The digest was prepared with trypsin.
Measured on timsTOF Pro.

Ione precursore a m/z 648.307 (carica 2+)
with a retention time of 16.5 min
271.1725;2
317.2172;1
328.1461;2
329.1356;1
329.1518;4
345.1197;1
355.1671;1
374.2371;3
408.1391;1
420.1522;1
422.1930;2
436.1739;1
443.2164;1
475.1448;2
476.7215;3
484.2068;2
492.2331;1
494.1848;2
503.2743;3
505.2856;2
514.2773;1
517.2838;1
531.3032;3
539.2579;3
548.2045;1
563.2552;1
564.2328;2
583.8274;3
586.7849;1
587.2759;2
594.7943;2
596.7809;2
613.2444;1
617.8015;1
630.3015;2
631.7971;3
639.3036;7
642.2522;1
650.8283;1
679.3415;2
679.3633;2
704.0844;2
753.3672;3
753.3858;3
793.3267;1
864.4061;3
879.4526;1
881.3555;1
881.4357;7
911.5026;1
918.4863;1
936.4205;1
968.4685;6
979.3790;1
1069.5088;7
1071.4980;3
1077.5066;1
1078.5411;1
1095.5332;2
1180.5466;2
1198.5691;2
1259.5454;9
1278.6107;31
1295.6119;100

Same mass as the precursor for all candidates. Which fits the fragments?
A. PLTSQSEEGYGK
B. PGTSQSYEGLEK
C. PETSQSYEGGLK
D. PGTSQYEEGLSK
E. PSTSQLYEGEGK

Answer: C
Matched b and y ions: 1 for A, 1 for B, 10 for C, 1 for D and 1 for E.

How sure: very strong
Fragment assignments:
* 1295.6119 = precursor
* 881.4357 = y8
* 1069.5088 = y10
* 639.3036 = precursor-H2O++
* 968.4685 = y9
* 864.4061 = y8-NH3
* 753.3858 = y7
* 374.2371 = y4
* 503.2743 = y5
* 1198.5691 = y11
* 328.1461 = b3
* 1180.5466 = y11-H2O
* 613.2444 = b6-NH3
* 979.3790 = b9
* 793.3267 = b7
* 317.2172 = y3